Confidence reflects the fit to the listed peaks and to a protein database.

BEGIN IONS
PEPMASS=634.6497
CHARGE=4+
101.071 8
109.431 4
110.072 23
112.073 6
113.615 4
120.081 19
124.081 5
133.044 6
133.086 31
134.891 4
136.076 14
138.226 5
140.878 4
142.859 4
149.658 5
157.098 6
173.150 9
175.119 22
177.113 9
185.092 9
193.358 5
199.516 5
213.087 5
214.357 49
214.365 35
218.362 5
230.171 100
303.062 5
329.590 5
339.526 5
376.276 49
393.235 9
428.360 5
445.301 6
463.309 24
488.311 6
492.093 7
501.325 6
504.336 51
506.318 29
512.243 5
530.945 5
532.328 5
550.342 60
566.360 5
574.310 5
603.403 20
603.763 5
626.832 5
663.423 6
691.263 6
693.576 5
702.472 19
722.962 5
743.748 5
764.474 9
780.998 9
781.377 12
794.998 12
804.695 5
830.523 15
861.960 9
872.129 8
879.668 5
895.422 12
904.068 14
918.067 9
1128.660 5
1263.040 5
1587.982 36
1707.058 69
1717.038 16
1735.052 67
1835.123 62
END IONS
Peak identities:
m/z 101.071: imm(Q)
m/z 120.081: imm(F)
m/z 230.171: intact tag
m/z 376.276: y1
m/z 504.336: y2
m/z 603.403: y3
m/z 702.472: y4
m/z 1587.982: b10
m/z 1707.058: a11
m/z 1717.038: b11-H2O
m/z 1735.052: b11
Proposed peptides:
#1 [+229.1629]-QVK[+229.1629]GK[+229.1629]GASGSFVVVQK[+229.1629] (prob. 90%)
Chemical formula: C104[13C]16H203N25[15N]4O29
Theoretical neutral mass: 2534.5720 Da
Explained intensity: 39%
Bonds covered: 6 of 15
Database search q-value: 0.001
Source protein: Heterochromatin protein 1-binding protein 3 (HP1BP3, Q5SSJ5)
Location: 218-233
Observed mass: 2534.570 Da

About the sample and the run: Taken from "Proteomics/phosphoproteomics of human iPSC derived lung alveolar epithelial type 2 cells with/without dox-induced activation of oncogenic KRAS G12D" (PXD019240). This one is from Homo sapiens. Recorded for this sample: strain: iPSC line with NKX2-1 GFP and SFTPC tdTomato reporters; material: iPSC-derived alveolar epithelial type 2 cells; genotype: doxycycline-inducible KRAS G12D in AAVS1; extract: whole proteome; tmt mix: doxycycline vs vehicle. Proteolytic enzyme: trypsin. Instrument for these spectra: Q Exactive HF-X. Fragment m/z values are singly charged equivalents where a charge could be assigned, and as recorded otherwise.